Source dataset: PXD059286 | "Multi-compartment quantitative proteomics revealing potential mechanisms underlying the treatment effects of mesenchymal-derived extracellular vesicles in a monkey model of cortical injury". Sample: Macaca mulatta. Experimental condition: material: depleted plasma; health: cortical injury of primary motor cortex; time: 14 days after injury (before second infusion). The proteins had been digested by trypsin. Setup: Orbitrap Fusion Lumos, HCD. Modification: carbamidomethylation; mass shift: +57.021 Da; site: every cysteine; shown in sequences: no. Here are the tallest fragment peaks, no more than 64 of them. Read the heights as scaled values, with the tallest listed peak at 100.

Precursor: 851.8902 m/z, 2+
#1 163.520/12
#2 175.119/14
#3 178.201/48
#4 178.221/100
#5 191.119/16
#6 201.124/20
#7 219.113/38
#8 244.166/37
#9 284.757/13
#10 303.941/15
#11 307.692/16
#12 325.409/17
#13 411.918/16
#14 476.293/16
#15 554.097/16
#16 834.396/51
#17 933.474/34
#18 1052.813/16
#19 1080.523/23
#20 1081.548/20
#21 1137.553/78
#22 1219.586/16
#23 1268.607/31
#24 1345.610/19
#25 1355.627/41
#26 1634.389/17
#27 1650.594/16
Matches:
* FAESMGFVNEDLSTR (almost certain)
Calculated monoisotopic mass: 1701.7668 Da | Mass error: -0.6 ppm | Intensity explained: 37% | Bond coverage: 6 of 14 | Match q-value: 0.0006 | Precursor neutral mass: 1701.766 Da
Ion assignments: 175.119 y1; 191.119 a2; 201.124 int. LS; 219.113 b2; 834.396 y7; 1080.523 y9; 1137.553 y10; 1355.627 y12